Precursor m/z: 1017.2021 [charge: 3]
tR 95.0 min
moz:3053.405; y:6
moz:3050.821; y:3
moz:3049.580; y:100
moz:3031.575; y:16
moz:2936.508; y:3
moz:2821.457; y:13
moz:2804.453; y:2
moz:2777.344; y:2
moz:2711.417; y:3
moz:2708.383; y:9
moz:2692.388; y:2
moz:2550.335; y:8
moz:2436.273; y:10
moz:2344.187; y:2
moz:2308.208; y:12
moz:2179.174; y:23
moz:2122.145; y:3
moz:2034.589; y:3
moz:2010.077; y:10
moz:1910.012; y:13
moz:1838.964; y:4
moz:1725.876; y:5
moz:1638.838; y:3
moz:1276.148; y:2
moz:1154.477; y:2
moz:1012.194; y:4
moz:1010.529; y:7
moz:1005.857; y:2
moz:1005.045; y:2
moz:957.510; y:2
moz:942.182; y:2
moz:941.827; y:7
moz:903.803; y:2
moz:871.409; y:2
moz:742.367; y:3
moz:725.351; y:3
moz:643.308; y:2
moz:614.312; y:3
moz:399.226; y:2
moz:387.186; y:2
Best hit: LDIGTNQEGLVALSAVDSAIYTLRPNYR (confidence 0.99)
Theoretical neutral mass: 3048.5880 Da
Explained intensity: 74%
Bond coverage: 14 of 27
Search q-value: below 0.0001
Protein match: Complement component 5 (c5, A0A8C9XJE4)
Precursor neutral mass: 3048.584 Da
Ions assigned:
moz:3053.405; y:6; label:?
moz:3050.821; y:3; label:?
moz:3049.580; y:100; label:precursor
moz:3031.575; y:16; label:?
moz:2936.508; y:3; label:y27
moz:2821.457; y:13; label:y26
moz:2804.453; y:2; label:y26-17
moz:2777.344; y:2; label:?
moz:2711.417; y:3; label:?
moz:2708.383; y:9; label:y25
moz:2692.388; y:2; label:?
moz:2550.335; y:8; label:y23
moz:2436.273; y:10; label:y22
moz:2344.187; y:2; label:?
moz:2308.208; y:12; label:y21
moz:2179.174; y:23; label:y20
moz:2122.145; y:3; label:y19
moz:2034.589; y:3; label:?
moz:2010.077; y:10; label:?
moz:1910.012; y:13; label:y17
moz:1838.964; y:4; label:y16
moz:1725.876; y:5; label:y15
moz:1638.838; y:3; label:y14
moz:1276.148; y:2; label:?
moz:1154.477; y:2; label:?
moz:1012.194; y:4; label:?
moz:1010.529; y:7; label:?
moz:1005.857; y:2; label:?
moz:1005.045; y:2; label:y18^2
moz:957.510; y:2; label:?
moz:942.182; y:2; label:?
moz:941.827; y:7; label:?
moz:903.803; y:2; label:?
moz:871.409; y:2; label:b8
moz:742.367; y:3; label:b7
moz:725.351; y:3; label:b7-17
moz:643.308; y:2; label:?
moz:614.312; y:3; label:b6
moz:399.226; y:2; label:b4
moz:387.186; y:2; label:internal DIGT

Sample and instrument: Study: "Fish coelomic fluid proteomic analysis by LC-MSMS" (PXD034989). Protease for the digest: trypsin. Mass spectrometer used: timsTOF Pro.